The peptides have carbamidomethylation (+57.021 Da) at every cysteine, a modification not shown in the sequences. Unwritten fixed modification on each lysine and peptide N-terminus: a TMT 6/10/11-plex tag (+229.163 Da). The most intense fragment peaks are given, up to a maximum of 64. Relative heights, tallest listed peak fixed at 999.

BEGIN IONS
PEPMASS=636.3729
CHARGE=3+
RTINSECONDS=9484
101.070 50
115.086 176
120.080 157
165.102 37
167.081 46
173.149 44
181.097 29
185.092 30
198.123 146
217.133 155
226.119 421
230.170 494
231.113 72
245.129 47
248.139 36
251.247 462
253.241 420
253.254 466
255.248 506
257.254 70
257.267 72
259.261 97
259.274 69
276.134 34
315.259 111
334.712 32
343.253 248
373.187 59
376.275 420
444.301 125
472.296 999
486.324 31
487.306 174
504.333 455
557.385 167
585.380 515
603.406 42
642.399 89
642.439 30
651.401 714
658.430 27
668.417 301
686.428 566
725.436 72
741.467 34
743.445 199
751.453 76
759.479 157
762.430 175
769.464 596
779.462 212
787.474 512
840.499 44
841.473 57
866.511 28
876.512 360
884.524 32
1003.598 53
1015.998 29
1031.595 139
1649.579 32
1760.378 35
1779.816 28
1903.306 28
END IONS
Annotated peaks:
y1	376.28
y2	504.33
y3	651.40
y4	779.46
y5	876.51
b1	343.25
b2	472.30
b3	585.38
b4	686.43
b5	787.47
b6	884.52
b7	1031.60
y2-18	486.32
y2-17	487.31
y4-17	762.43
b4-18	668.42
b5-18	769.46
b6-18	866.51
a1	315.26
a2	444.30
a3	557.39
a4	658.43
a5	759.48
a7	1003.60
int. PQ-28	198.12
int. PF-28	217.13
int. PQ	226.12
int. PF	245.13
int. QF-28	248.14
int. QF	276.13
int. FPQ	373.19
imm(Q)	101.07
imm(F)	120.08
whole tag	230.17
Best match: LEITTPFPQFQK, probability 0.99
Precursor mass error: -0.1 ppm
Backbone bonds with an ion: 11 of 11
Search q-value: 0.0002
From protein: Vitellogenin domain-containing protein (MGAL_10B068583, A0A8B6DJL7)
Protein positions: 1921-1932
Residues whose order the peaks leave open: none

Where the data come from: The sample originates from Mytilus galloprovincialis. Proteolytic enzyme: trypsin. Instrument of acquisition: LTQ Orbitrap Elite.